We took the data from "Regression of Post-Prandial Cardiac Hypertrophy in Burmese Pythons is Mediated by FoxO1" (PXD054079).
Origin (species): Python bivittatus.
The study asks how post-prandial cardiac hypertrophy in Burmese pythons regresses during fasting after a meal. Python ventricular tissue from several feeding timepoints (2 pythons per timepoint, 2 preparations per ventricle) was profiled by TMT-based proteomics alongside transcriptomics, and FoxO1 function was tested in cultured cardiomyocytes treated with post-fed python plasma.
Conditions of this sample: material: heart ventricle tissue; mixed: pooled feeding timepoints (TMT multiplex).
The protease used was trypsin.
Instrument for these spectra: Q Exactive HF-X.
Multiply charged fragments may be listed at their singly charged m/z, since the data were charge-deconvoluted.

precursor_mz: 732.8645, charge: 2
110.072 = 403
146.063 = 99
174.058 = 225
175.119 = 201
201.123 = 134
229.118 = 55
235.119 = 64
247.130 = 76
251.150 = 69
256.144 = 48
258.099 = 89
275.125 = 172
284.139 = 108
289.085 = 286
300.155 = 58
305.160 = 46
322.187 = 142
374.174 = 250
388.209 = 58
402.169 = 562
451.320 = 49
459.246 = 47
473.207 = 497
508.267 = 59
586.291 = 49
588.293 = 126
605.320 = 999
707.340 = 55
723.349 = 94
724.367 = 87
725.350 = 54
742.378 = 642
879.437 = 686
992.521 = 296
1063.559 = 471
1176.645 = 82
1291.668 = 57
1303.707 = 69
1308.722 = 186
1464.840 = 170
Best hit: [Acetyl]-MDIAIHHPWFR [99%]
Elemental formula: C69H97N19O15S
Error: +0.8 ppm
Matched intensity: 91%
Bond coverage: 10 of 10
Protein match: Heat shock protein beta-6 (HSPB6, A0A9F2QYC3)
Residues: 1-11
Measured neutral mass: 1463.714 Da
Fragment ions: 110.072 = imm(H); 146.063 = a1; 174.058 = b1; 175.119 = y1; 201.123 = int. DI-CO; 229.118 = int. DI; 235.119 = int. HP; 247.130 = int. HH-CO; 251.150 = int. IH; 256.144 = int. PW-CO; 275.125 = int. HH; 284.139 = int. PW; 289.085 = b2; 300.155 = int. DIA; 305.160 = y2-NH3; 322.187 = y2; 374.174 = a3; 388.209 = int. IHH; 402.169 = b3; 459.246 = int. AIHH; 473.207 = b4; 508.267 = y3; 586.291 = b5; 588.293 = y4-NH3; 605.320 = y4; 723.349 = b6; 725.350 = y5-NH3; 742.378 = y5; 879.437 = y6; 992.521 = y7; 1063.559 = y8; 1176.645 = y9; 1291.668 = y10